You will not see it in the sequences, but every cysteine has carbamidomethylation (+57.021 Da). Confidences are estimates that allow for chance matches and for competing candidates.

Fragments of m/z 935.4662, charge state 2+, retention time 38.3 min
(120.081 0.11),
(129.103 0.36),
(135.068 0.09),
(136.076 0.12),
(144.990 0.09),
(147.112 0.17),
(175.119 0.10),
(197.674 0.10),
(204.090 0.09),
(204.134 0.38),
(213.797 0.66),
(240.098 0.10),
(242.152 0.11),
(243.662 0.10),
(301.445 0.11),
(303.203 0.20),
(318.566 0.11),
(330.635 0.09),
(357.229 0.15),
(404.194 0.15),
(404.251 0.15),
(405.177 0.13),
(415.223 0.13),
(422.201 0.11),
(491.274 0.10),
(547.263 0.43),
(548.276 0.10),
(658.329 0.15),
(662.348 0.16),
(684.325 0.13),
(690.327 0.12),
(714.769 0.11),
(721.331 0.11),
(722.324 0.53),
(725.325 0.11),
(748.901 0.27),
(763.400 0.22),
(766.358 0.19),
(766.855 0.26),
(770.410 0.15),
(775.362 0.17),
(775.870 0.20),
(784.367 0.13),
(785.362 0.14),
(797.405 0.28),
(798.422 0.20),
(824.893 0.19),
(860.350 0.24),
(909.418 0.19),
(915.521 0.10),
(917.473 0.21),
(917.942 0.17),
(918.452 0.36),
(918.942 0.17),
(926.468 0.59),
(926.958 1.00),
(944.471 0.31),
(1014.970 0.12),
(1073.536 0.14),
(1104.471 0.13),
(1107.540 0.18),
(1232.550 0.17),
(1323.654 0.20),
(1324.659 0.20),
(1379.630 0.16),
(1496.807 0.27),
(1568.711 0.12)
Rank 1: QRFDHIFYTGNSTVGK
Conf.: 0.98
Mods: none; Calculated monoisotopic mass: 1868.9169 Da; Bond coverage: 11 of 15; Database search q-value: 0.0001; Observed mass: 1868.918 Da; Order taken from the database: Q1-D4, G10-N11
Assignments:
926.958,parent-17(2+)
926.468,y9
547.263,b4
204.134,y2
129.103,y1-18
944.471,b7
797.405,b6
763.400,y8
775.870,b13-17(2+)
1324.659,y12 13C
1323.654,y12
303.203,y3
909.418,y9-17
824.893,b14-18(2+)
1107.540,b8
775.362,b13-18(2+)
147.112,y1
662.348,y7
1379.630,b11
404.251,y4
1073.536,y10
684.325,b5
784.367,b13(2+)
136.076,imm. Y
1568.711,y14-17
690.327,b11(2+)
120.081,imm. F
725.325,b12-17(2+)
491.274,y5

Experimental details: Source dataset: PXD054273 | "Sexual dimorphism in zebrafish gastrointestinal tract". Taxon: Danio rerio. Proteins were cut into peptides with trypsin. MS/MS on Q Exactive HF, fragmentation by HCD.